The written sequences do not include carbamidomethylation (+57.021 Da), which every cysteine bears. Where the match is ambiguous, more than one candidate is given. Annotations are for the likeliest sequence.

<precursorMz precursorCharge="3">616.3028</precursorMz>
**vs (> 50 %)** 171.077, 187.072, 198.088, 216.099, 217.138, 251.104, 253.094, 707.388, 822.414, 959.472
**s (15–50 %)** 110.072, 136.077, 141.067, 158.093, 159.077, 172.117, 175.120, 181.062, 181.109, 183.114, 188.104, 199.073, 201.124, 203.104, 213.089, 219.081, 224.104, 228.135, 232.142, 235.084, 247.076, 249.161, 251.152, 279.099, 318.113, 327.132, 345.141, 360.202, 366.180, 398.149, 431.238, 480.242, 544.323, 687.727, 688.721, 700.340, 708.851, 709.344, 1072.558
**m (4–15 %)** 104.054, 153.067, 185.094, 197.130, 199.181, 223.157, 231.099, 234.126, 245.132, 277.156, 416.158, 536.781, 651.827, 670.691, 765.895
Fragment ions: 175.120 -> y1 +R, 232.142 -> y2 +G, 360.202 -> y3 +Q, 431.238 -> y4 +A, 544.323 -> y5 +L, 707.388 -> y6 +Y, 822.414 -> y7 +D, 959.472 -> y8 +H, 480.242 -> y8^2+, 1072.558 -> y9 +L, 536.781 -> y9^2+, 651.827 -> y11^2+ +TE, 708.851 -> y12^2+ +N, 187.072 -> b2 +AD, 318.113 -> b3 +M, 158.093 -> y1-NH3, 700.340 -> y12-NH3^2+, 159.077 -> a2, 327.132 -> int(NTE-H2O), 345.141 -> int(NTE), 366.180 -> int(LHD), 416.158 -> int(HDY), 104.054 -> M immonium, 110.072 -> H immonium, 136.077 -> Y immonium
Peptide call: ADMINTELHDYLAQGR (prob. 0.99)
Elemental formula: C78H123N23O27S
Precursor mass error: +10.1 ppm
Matched intensity: 44%
Bonds covered: 13 of 15
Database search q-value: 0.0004
Protein match: Glutathione S-transferase (MGAL_10B047883, A0A8B6CJJ3)
Organism: Mytilus galloprovincialis
Observed mass: 1845.887 Da
Stretches of unproven order: A1-D2, T6-E7

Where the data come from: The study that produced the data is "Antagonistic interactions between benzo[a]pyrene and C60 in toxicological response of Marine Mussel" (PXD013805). Source species: Mytilus galloprovincialis. Conditions of this sample: material: digestive gland. Enzyme: trypsin. MS/MS acquired on LTQ Orbitrap Velos.